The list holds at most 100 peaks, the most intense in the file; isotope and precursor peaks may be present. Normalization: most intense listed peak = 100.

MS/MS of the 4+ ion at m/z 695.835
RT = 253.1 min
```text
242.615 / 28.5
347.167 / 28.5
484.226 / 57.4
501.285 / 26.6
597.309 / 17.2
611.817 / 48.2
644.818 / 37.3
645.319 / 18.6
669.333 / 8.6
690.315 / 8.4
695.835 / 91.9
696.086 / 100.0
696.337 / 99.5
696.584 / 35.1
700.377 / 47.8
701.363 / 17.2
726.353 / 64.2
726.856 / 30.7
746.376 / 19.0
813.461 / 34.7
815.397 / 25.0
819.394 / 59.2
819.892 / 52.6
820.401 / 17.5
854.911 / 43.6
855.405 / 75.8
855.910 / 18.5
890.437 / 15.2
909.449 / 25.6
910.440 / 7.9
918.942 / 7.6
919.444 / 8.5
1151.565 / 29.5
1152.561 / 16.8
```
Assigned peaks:
347.167 y_3 +GDR
484.226 y_4 +H
242.615 y_4 2+
597.309 y_5 +L
726.353 y_6 +E
855.405 y_7 +E
690.315 y_11 2+
815.397 y_13 2+ +HI
746.376 b_6
909.449 b_7 +Y
1151.565 b_9 +LE
644.818 b_10 2+ +H
701.363 b_11 2+ +I
695.835 p 4+
645.319 b_10 2+ 13C
696.086 p 4+ 13C
696.337 p 4+ 13C2
696.584 p 4+ 13C3
1152.561 b_9 13C
Peptide matches:
1. RPYTLDYLEHIFTEFEELHGDR | 90%
Molecular formula: C127H182N32O39
Explained intensity: 65%
Cleavages seen: 10 of 21
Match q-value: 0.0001
Observed mass: 2779.311 Da

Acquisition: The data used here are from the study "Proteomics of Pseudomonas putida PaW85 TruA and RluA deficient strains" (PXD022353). Species: Pseudomonas putida KT2440. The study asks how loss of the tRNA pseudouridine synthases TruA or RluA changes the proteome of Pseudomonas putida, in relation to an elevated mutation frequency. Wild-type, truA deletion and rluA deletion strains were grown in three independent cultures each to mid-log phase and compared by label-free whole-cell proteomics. Recorded for this sample: strain: PaW85 (KT2440 isogenic); material: whole cells; genotype: truA deletion; medium: M9 glucose + casamino acids; time: mid-log phase. Proteolysis: trypsin. These spectra were measured on LTQ Orbitrap XL.